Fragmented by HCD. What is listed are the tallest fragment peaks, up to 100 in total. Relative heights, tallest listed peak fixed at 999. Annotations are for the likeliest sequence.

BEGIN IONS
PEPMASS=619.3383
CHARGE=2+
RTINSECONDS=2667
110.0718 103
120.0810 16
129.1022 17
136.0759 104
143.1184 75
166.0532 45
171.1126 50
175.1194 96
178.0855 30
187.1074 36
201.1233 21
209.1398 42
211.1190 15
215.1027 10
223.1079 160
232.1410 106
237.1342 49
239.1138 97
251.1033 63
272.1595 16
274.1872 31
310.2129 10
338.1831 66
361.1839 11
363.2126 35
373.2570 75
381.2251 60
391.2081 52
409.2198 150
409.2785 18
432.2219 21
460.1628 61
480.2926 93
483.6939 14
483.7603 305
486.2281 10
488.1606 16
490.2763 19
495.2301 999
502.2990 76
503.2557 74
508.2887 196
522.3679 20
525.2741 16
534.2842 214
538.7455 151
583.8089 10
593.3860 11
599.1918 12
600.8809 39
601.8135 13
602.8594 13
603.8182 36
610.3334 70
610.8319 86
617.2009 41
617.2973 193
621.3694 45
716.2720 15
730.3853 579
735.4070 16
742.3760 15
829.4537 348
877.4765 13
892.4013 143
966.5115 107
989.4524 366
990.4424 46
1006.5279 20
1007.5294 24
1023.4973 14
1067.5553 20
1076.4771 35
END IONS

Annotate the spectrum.
y1+ = 175.1194 | y2+ = 232.1410 | y3+ = 361.1839 | y4+ = 432.2219 | y5+ = 503.2557 | y6+ = 617.2973 | y7+ = 730.3853 | y8+ = 829.4537 | y9+ = 966.5115 | y9++ = 483.7603 | y10+ = 1067.5553 | y10++ = 534.2842 | b2+ = 171.1126 | b3+ = 272.1595 | b4+ = 409.2198 | b5+ = 508.2887 | b6+ = 621.3694 | b7+ = 735.4070 | b9+ = 877.4765 | b10+ = 1006.5279 | y5-NH3+ = 486.2281 | y10-H2O++ = 525.2741 | b4-H2O+ = 391.2081 | b5-H2O+ = 490.2763 | a2+ = 143.1184 | a4+ = 381.2251 | a5+ = 480.2926 | prec-H2O++ = 610.3334 | prec-NH3++ = 610.8319 | int HV-CO = 209.1398 | int TH-CO = 211.1190 | int HV = 237.1342 | int TH = 239.1138 | int THV = 338.1831 | immonium H = 110.0718 | b10+ 13C = 1007.5294

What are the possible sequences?
GITHVLNAAEGR [99%]

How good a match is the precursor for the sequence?
With a calculated m/z of 619.3360, the error comes to +3.7 ppm.